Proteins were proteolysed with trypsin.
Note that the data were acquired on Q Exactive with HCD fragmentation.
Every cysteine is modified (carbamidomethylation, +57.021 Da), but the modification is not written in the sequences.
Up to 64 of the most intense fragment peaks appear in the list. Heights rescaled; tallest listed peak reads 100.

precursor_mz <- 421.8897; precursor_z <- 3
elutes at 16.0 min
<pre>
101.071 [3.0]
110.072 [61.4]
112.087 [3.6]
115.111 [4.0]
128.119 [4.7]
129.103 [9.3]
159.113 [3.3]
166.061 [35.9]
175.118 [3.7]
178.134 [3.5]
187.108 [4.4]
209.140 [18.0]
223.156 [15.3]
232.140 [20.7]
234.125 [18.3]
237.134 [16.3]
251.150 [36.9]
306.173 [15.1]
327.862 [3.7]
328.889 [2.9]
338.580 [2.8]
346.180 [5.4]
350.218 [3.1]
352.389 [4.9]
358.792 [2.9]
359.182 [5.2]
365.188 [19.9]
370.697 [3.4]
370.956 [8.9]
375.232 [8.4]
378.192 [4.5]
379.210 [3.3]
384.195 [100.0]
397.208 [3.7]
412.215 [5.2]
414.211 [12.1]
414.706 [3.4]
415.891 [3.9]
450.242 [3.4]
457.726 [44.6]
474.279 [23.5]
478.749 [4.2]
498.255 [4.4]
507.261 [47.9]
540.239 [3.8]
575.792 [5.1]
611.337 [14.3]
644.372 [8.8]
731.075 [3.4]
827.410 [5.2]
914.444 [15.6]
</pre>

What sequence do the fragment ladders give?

A precursor at m/z 421.8897 with charge 3+ means a neutral mass of 1262.647 Da.

From the C-terminus, the y series, with water plus one proton (19.018) as its origin:
y1 175.118: +156.100 = R
y2 232.140: +57.022 = G
y(n) 474.279: +242.139 = a mass that would fit E + L/I, or K + N
y(n) 611.337: +137.058 = H
y(n) 827.410: +216.073 = a mass that would fit D + T, or E + S
y(n) 914.444: +87.034 = S
Subtract the last y ion from the whole peptide (MH+): 349.21 = an open gap

b-ion series, N-terminus onward, starting at 1.007 (a proton):
b2 251.150: +250.143 = a mass that would fit H + L/I
b3 350.218: +99.068 = V

Together the steps give [250.143 Da]VS[216.073 Da]H[242.139 Da]GR, with each open stretch written as its mass.

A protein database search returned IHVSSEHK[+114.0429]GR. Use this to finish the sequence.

IH accounts for the 250.143 gap (calc. 250.143).
SE accounts for the 216.073 gap (calc. 216.075).
K[+114.0429] accounts for the 242.139 gap (calc. 242.138).
Calculated mass 1262.648 Da; observed 1262.647 Da.

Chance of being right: 0.99
Ion assignments: y9+++ at 384.195, immonium H at 110.072, y8++ at 507.261, y7++ at 457.726, b2+ at 251.150, y3+ at 474.279, y2+ at 232.140, HV-CO internal at 209.140, HV internal at 237.134, y7+ at 914.444, a2+ at 223.156, y4++ at 306.173, y4+ at 611.337, y6++ at 414.211, y6+ at 827.410, y9++ at 575.792, y8-H2O++ at 498.255, VS internal at 187.108, prec-H2O+++ at 415.891, y1+ at 175.118, immonium R-NH3 at 112.087, y5++ at 370.697, VS-CO internal at 159.113, b3+ at 350.218